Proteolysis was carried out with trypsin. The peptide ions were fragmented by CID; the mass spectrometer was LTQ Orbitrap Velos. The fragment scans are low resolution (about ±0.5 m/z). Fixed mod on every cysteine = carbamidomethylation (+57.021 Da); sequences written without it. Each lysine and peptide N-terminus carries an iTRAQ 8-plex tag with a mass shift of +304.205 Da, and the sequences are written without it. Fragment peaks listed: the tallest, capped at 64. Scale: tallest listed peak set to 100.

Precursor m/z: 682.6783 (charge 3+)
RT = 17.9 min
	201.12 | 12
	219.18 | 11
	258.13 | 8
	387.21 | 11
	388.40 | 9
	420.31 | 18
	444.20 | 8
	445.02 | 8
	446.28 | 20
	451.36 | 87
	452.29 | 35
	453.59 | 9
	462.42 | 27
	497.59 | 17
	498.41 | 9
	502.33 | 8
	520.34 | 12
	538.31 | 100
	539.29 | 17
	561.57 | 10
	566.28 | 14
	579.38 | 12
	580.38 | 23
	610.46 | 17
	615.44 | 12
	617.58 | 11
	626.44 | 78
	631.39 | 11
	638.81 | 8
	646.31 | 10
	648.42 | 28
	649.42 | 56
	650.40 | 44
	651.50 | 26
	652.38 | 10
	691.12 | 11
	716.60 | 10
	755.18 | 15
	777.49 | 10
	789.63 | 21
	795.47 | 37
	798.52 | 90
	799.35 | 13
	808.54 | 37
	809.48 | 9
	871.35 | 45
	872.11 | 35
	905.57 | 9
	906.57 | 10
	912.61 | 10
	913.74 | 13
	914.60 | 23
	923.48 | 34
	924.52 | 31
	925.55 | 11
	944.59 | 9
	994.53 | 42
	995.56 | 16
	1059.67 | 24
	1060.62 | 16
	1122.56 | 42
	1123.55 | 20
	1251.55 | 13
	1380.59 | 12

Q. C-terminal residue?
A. Residue: lysine (K).

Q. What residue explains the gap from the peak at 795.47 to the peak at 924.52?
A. Measured gap 129.05 versus residue mass 129.04: a match to glutamate (E).

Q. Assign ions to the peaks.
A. 451.36 y1, 520.34 y2-18, 538.31 y2 or a2, 566.28 b2, 626.44 b8^2, 648.42 y3-18, 649.42 y3-17, 691.12 b9^2, 755.18 b10^2, 777.49 y4-18, 789.63 b11-18^2 or y11-17^2, 795.47 y4, 808.54 b4, 809.48 b4 isotope, 906.57 y5-18 or b5-17, 923.48 b5, 924.52 y5, 925.55 y5 isotope, 994.53 b6, 995.56 b6 isotope, 1122.56 b7, 1251.55 b8, 1380.59 b9

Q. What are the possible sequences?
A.
- M(ox)NIEDAQEEQSK	99%

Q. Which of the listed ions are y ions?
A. y1, y4 and y5.

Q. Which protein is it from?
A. Similar to 2610033H07Rik protein (Predicted), isoform CRA_b (Nop14, A6IK19, Rattus norvegicus), residues 336 to 347; the same sequence is also encoded elsewhere (other genes: 1).

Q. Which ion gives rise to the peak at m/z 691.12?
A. m/z 691.12 = b9^2; the first 9 residues (MNIEDAQEE), charge 2+.